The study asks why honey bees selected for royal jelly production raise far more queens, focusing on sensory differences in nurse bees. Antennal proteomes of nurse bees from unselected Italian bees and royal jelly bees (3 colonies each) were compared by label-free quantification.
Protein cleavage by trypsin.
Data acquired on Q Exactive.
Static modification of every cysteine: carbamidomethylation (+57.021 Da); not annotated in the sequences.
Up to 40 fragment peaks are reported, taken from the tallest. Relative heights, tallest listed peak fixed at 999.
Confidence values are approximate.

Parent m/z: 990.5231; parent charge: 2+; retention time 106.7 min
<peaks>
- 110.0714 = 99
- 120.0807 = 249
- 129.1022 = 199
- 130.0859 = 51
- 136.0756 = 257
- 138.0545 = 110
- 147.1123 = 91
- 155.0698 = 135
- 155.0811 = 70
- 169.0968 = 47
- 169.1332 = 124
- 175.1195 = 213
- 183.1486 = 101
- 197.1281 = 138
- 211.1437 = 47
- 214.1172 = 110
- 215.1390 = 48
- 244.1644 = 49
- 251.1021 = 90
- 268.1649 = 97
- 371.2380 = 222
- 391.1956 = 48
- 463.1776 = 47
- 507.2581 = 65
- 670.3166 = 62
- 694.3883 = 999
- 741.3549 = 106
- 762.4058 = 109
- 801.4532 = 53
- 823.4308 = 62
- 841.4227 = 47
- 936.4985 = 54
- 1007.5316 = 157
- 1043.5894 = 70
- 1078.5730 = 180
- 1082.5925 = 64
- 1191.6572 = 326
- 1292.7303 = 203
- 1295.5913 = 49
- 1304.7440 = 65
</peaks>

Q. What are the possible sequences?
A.
1) NVFDEAILAALEPPEPVR, confident, 99%

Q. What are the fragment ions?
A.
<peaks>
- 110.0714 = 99 ?
- 120.0807 = 249 imm F
- 129.1022 = 199 ?
- 130.0859 = 51 ?
- 136.0756 = 257 ?
- 138.0545 = 110 ?
- 147.1123 = 91 ?
- 155.0698 = 135 ?
- 155.0811 = 70 ?
- 169.0968 = 47 ?
- 169.1332 = 124 int PV-CO
- 175.1195 = 213 y1
- 183.1486 = 101 ?
- 197.1281 = 138 int PV
- 211.1437 = 47 ?
- 214.1172 = 110 b2
- 215.1390 = 48 ?
- 244.1644 = 49 ?
- 251.1021 = 90 ?
- 268.1649 = 97 ?
- 371.2380 = 222 y3
- 391.1956 = 48 ?
- 463.1776 = 47 int FDEA
- 507.2581 = 65 ?
- 670.3166 = 62 ?
- 694.3883 = 999 y6
- 741.3549 = 106 ?
- 762.4058 = 109 ?
- 801.4532 = 53 ?
- 823.4308 = 62 y7
- 841.4227 = 47 ?
- 936.4985 = 54 y8
- 1007.5316 = 157 y9
- 1043.5894 = 70 ?
- 1078.5730 = 180 y10
- 1082.5925 = 64 ?
- 1191.6572 = 326 y11
- 1292.7303 = 203 ?
- 1295.5913 = 49 ?
- 1304.7440 = 65 y12
</peaks>

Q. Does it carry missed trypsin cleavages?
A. None present.

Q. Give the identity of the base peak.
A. That's y6 at m/z 694.3883, in other words the last 6 residues (PPEPVR), charge 1+.

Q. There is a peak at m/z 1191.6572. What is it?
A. m/z 1191.6572 is identified as y11, representing the last 11 residues (LAALEPPEPVR), charge 1+.

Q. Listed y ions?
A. y1, y3, y6, y7, y8, y9, y10, y11 and y12.